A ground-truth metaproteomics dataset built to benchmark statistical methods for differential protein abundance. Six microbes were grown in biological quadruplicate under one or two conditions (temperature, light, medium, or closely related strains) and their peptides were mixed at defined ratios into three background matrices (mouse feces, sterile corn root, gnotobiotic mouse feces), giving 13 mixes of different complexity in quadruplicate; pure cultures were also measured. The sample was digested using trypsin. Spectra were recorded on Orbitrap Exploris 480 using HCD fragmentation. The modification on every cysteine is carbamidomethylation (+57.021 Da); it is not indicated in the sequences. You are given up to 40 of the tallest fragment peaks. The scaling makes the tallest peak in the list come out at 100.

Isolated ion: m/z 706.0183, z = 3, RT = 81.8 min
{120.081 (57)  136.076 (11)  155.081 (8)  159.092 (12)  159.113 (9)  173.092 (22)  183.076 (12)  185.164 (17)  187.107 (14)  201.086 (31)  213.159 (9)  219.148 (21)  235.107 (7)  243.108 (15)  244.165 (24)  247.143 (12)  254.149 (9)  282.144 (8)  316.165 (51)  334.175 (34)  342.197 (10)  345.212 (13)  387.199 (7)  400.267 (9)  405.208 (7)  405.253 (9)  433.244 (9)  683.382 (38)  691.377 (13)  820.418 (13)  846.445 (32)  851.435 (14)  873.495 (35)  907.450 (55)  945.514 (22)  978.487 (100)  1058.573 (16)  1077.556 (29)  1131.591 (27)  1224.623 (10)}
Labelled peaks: 400.27 y3, 683.38 y6, 342.20 y6++, 846.45 y7, 945.51 y8, 1131.59 y9, 851.44 y15++, 201.09 b2, 183.08 b2-H2O, 282.14 b3-H2O, 173.09 a2, 136.08 imm Y, 159.09 imm W
Candidate: EAVDGSANQLWVYPADKPR 90%
PTMs: none; Molecular formula: C94H142N26O30; Mass error: -2.6 ppm; Bonds covered: 7 of 18; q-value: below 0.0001; Residues the ladder does not order: E1-A2, V3-D4, G5-L10, P14-D16, K17-R19
Apparently also in the isolation window: VSFVASEAQFTPK (2+), giving 187.11 b2, 244.17 y2, 334.18 b3, 345.21 y3, 433.24 b4, 691.38 y6, 820.42 y7, 907.45 y8, 978.49 y9, 1077.56 y10, 1224.62 y11